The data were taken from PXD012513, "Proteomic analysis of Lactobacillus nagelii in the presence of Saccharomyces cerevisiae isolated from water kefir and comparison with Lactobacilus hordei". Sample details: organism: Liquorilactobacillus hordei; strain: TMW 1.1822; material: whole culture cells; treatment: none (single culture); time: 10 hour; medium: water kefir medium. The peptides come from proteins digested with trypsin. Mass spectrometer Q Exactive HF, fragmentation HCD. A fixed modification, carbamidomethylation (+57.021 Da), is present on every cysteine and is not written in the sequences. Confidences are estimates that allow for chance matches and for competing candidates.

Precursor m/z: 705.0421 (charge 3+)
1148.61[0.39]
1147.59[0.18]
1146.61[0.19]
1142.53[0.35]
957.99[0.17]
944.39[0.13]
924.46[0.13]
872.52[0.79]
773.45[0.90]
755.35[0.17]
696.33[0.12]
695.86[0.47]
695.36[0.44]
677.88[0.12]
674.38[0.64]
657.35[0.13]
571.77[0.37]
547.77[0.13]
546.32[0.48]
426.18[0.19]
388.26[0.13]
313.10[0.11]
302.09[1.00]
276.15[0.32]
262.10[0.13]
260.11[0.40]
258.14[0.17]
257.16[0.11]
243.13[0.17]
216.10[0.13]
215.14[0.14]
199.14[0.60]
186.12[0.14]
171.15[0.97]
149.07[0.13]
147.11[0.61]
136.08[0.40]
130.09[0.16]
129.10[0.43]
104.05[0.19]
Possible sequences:
1. VVADVKEDGDNVVVQSALQK - 90%
Modifications: none
Monoisotopic mass: 2112.1063 Da
Explained intensity: 55%
Bond coverage: 8 of 19
Protein: Large ribosomal subunit protein bL17 (rplQ, A0A3S6QM53)
Organism: Liquorilactobacillus hordei
Residues the ladder does not order: A3-N11, S16-A17, L18-Q19
Identified fragments: 147.11 -> y1; 388.26 -> y3; 546.32 -> y5; 674.38 -> y6; 773.45 -> y7; 872.52 -> y8; 957.99 -> y18^2+; 199.14 -> b2; 1142.53 -> b11; 571.77 -> b11^2+; 129.10 -> y1-18; 130.09 -> y1-17; 257.16 -> y2-18; 258.14 -> y2-17; 657.35 -> y6-17; 171.15 -> a2; 216.10 -> internal QS